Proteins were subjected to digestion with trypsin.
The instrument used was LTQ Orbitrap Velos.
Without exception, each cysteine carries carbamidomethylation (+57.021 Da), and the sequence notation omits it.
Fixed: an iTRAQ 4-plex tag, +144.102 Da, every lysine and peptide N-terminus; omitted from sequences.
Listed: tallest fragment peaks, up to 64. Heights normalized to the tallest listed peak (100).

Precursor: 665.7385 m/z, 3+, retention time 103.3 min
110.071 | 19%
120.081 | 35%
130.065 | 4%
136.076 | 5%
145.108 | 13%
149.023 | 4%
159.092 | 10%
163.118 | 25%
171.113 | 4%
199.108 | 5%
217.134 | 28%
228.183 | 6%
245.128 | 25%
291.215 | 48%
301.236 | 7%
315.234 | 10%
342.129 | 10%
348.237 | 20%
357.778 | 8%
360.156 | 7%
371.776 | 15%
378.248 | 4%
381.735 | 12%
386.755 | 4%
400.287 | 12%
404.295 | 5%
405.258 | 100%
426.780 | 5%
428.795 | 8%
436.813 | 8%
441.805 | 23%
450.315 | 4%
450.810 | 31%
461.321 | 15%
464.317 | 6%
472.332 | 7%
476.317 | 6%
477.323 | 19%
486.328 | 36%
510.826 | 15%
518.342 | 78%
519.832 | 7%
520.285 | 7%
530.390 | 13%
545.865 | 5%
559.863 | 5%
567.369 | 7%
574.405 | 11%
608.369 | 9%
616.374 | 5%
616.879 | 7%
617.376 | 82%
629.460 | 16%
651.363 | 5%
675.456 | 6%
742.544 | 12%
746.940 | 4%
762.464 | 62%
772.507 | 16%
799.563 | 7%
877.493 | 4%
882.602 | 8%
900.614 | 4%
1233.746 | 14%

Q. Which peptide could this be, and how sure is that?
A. LKVLGTAFDPFLGGK [very strong]

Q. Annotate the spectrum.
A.
imm. F 120.081
tag ion 145.108
int(LG) 171.113
int(PF-CO) 217.134
int(PF) 245.128
y(1) 291.215
b(3)^2+ 315.234
y(2) 348.237
int(FDP) 360.156
b(4)^2+ 371.776
y(6)^2+ 381.735
b(5)^2+ 400.287
y(3) 405.258
b(6)-H2O^2+ 441.805
b(6)^2+ 450.810
b(7)-H2O^2+ 477.323
b(7)^2+ 486.328
y(4) 518.342
b(2) 530.390
b(8)^2+ 559.863
b(9)-H2O^2+ 608.369
b(9)^2+ 617.376
b(3) 629.460
b(4) 742.544
y(6) 762.464
b(5) 799.563
y(7) 877.493
b(6)-H2O 882.602
b(6) 900.614
b(9) 1233.746

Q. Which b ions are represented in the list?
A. b2, b3, b4, b5, b6, b7, b8 and b9.

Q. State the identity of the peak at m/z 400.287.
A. Identity of m/z 400.287: b(5)^2+ - the first 5 residues (LKVLG), charge 2+.

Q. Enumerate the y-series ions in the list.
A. y1, y2, y3, y4, y6 and y7.

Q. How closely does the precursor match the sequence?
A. The calculated m/z comes out at 665.7383, for an error of +0.3 ppm.